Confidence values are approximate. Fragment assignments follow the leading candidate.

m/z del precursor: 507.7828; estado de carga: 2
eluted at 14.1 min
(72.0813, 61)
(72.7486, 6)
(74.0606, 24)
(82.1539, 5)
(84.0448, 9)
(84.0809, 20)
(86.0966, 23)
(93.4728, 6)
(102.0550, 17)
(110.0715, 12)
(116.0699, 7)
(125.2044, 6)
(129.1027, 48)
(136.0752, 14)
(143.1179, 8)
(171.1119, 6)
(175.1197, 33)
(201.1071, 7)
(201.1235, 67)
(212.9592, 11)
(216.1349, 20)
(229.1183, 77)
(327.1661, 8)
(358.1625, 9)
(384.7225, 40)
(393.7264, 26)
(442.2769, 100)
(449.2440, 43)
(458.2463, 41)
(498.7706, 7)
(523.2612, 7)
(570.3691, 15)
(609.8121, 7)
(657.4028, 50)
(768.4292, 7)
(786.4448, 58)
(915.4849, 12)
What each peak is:
442.2769 y(4)
229.1183 b(2)
201.1235 a(2)
72.0813 immonium V
786.4448 y(7)
657.4028 y(6)
449.2440 y(8)-H2O++
458.2463 y(8)++
384.7225 y(7)-H2O++
175.1197 y(1)
393.7264 y(7)++
86.0966 immonium L/I
216.1349 int SK
84.0809 immonium K-NH3
102.0550 immonium E
570.3691 y(5)
915.4849 y(8)
358.1625 b(3)
84.0448 immonium E-H2O
143.1179 int GL-CO
327.1661 b(6)-NH3++
498.7706 parent-H2O++
768.4292 y(7)-H2O
171.1119 int GL
Sequences that fit:
  VEESKPGLR	0.99
PTMs: none; Monoisotopic mass: 1013.5506 Da; Cleavages seen: 6 of 8; Protein match: Ribonuclease inhibitor (RNH1, A0AAA9SSX1); Position in protein: 519-527; Protein's organism: Bos taurus; Measured neutral mass: 1013.551 Da

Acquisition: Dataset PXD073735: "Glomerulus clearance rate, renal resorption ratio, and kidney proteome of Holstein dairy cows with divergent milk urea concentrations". Organism of origin: Bos taurus. Sample conditions: strain: German Holstein; material: kidney cortex and medulla; medium: total mixed ration, 15% crude protein. Protein cleavage by trypsin. The measurements were made on Q Exactive HF.